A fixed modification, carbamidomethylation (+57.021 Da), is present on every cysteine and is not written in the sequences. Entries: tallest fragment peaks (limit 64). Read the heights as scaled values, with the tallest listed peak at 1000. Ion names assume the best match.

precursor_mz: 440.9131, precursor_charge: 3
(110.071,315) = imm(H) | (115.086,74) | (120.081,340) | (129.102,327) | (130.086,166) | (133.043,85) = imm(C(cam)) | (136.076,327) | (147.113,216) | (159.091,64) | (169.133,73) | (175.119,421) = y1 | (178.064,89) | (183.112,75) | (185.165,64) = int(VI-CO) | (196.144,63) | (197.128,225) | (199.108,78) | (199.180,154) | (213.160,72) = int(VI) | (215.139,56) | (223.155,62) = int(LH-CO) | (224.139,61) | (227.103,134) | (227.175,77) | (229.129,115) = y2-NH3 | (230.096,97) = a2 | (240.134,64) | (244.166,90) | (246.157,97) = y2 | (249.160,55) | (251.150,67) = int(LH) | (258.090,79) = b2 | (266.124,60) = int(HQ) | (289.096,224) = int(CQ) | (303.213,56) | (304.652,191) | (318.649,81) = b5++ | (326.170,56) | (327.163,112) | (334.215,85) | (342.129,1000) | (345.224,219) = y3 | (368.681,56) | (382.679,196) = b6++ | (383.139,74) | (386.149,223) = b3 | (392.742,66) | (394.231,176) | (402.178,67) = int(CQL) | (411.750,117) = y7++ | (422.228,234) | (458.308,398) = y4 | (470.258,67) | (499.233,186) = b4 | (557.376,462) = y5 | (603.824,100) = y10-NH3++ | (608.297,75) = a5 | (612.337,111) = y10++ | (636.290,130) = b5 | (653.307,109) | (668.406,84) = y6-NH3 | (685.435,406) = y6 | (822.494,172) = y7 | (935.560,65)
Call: PCQLHQVIVAR 99%
Mods: only the fixed ones; Error: +3.2 ppm; Intensity explained: 48%; Source protein: Calpain-2 catalytic subunit (CAPN2, P17655); Organism: Homo sapiens; Residues the ladder does not order: none

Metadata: Source organism: Homo sapiens. Fragmented using HCD.